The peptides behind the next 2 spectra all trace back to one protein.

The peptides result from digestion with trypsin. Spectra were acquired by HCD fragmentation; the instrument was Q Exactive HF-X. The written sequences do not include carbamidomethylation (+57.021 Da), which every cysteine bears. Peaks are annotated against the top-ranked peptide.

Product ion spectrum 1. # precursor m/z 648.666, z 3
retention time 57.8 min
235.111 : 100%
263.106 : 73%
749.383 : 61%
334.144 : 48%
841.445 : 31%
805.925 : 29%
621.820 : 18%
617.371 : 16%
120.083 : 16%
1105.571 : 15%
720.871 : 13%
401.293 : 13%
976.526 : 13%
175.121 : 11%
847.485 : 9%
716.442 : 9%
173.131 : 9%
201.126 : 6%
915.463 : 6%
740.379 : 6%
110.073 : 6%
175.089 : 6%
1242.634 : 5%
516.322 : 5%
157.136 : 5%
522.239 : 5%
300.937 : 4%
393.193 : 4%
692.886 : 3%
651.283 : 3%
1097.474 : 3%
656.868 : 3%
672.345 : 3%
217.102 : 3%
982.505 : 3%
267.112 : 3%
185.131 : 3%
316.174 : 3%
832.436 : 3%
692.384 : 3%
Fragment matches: 175.121: y1, 401.293: y3, 516.322: y4, 617.371: y5, 716.442: y6, 847.485: y7, 976.526: y8, 1105.571: y9, 1242.634: y10, 621.820: y10^2, 672.345: y11^2, 720.871: y12^2, 749.383: y13^2, 805.925: y14^2, 841.445: y15^2, 263.106: b2, 334.144: b3, 740.379: y13-H2O^2, 832.436: y15-H2O^2, 235.111: a2, 157.136: internal-AL-CO, 173.131: internal-VT-CO, 185.131: internal-AL, 201.126: internal-VT, 267.112: internal-HE, 393.193: internal-GPTH, 110.073: imm(H), 120.083: imm(F)
Match: DFALGPTHEEMVTDLLR
Match confidence: 99%

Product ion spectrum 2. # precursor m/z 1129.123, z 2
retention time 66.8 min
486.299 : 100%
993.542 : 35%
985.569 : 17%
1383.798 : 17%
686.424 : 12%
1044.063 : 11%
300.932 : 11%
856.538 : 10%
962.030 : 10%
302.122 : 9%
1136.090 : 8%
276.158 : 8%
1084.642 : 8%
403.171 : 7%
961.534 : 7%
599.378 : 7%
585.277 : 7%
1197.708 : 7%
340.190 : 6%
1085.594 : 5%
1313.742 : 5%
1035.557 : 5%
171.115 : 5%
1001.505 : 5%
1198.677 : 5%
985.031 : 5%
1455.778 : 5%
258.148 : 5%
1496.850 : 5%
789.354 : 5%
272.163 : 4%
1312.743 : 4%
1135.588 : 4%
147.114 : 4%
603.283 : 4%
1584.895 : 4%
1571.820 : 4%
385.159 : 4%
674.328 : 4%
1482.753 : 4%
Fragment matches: 147.114: y1, 276.158: y2, 486.299: y4, 599.378: y5, 686.424: y6, 856.538: y8, 985.569: y9, 1084.642: y10, 1197.708: y11, 1312.743: y12, 1383.798: y13, 1496.850: y14, 993.542: y19^2, 1044.063: y20^2, 171.115: b2, 272.163: b3, 674.328: b7, 1571.820: b16, 258.148: y2-H2O, 961.534: y19-CH4SO^2, 985.031: y19-NH3^2, 1035.557: y20-NH3^2, 302.122: internal-PGM[Oxidation], 340.190: internal-PIE, 403.171: internal-TPGM[Oxidation], 962.030: y19-CH4SO^2+i, 1313.742: y12+i
Match: VATPGM[Oxidation]TSIADLVEGLSIPIEK
Match confidence: 99%

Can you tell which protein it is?
Proline--tRNA ligase (proS, A0A2X0R1A9, Brochothrix thermosphacta).

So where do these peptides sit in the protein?
DFALGPTHEEMVTDLLR (103-119), VATPGMTSIADLVEGLSIPIEK (255-276).

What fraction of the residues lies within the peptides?
Sequence coverage: 39/566 residues, 7%.